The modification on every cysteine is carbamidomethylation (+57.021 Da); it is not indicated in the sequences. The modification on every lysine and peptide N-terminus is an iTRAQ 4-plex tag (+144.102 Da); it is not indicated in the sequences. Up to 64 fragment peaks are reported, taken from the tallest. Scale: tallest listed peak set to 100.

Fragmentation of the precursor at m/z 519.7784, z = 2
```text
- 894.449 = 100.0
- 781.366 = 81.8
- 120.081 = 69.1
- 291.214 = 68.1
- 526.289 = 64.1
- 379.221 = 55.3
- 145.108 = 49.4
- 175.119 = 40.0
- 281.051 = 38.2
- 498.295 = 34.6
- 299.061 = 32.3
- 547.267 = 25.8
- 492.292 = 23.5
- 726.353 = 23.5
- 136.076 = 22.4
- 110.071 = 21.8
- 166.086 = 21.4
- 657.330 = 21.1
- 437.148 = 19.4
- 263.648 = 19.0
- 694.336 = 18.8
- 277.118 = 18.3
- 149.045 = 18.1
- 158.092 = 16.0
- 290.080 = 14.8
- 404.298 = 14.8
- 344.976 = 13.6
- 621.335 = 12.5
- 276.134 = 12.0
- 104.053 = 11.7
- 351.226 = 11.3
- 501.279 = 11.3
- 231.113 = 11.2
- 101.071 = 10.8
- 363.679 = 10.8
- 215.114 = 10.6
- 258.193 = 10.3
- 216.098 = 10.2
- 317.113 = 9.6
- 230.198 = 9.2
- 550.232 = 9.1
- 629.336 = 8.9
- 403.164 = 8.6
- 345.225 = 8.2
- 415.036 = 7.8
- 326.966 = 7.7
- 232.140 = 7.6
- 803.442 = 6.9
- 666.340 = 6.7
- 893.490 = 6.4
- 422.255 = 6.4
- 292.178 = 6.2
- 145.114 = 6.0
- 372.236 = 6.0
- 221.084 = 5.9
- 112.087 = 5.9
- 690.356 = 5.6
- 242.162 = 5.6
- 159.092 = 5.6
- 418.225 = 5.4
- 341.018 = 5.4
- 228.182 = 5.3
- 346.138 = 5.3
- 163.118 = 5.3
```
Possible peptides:
* ICEFLGR 0.90
PTMs: only the fixed ones
Precursor error: -2.6 ppm
Explained intensity: 34%
Bonds covered: 6 of 6
Measured neutral mass: 1037.542 Da
Explained peaks: 112.087 is imm(R-NH3) | 120.081 is imm(F) | 145.108 is intact tag | 158.092 is y1-NH3 | 175.119 is y1 | 215.114 is y2-NH3 | 230.198 is a1 | 232.140 is y2 | 258.193 is b1 | 345.225 is y3 | 418.225 is b2 | 437.148 is CEF internal | 492.292 is y4 | 547.267 is b3 | 550.232 is CEFL internal | 621.335 is y5 | 666.340 is a4 | 694.336 is b4 | 781.366 is y6

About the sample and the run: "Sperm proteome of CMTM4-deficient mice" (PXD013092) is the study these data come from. Taxon: Mus musculus. Experimental condition: material: sperm; itraq mix: Cmtm4 knockout and wild type. Protein digestion was performed with trypsin. The mass spectrometer used for acquisition was Q Exactive.